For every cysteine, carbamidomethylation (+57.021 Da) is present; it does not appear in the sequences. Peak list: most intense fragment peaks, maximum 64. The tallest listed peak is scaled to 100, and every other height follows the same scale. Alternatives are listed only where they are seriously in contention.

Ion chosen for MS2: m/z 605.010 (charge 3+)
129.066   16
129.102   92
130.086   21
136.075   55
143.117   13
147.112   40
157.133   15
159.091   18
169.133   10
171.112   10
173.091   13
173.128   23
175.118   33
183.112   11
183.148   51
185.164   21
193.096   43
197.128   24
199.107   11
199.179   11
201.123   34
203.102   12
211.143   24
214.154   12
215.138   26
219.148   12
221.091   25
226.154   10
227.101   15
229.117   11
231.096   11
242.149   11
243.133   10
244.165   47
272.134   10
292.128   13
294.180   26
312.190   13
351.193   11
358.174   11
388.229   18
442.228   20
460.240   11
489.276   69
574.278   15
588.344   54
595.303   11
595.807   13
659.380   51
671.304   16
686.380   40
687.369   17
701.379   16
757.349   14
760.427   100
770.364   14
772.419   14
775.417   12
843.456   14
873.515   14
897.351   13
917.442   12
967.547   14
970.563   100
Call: ISTGTIQAAPITAVTVNR - secure
Modifications: none; Formula: C78H137N23O26; Share of listed intensity explained: 41%; Cleavages seen: 12 of 17; Source protein: Intermediate filament protein ON3-like (LOC115585627, A0A671YCQ4); Location: 33-50
Fragment assignments: 173.128 (a2); 175.118 (y1); 183.112 (b2-H2O); 201.123 (b2); 272.134 (y2-NH3); 294.180 (int. PIT-H2O); 312.190 (int. PIT); 388.229 (y3); 442.228 (b5-H2O); 460.240 (b5); 489.276 (y4); 588.344 (y5); 659.380 (y6); 701.379 (b7); 760.427 (y7); 772.419 (b8); 843.456 (b9); 873.515 (y8); 970.563 (y9)

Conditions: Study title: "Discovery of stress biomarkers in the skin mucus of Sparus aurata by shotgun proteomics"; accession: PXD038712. The sample is from Sparus aurata. The sample: material: skin mucus; treatment: hypoxia. Proteins were digested with trypsin. Data were collected on Q Exactive.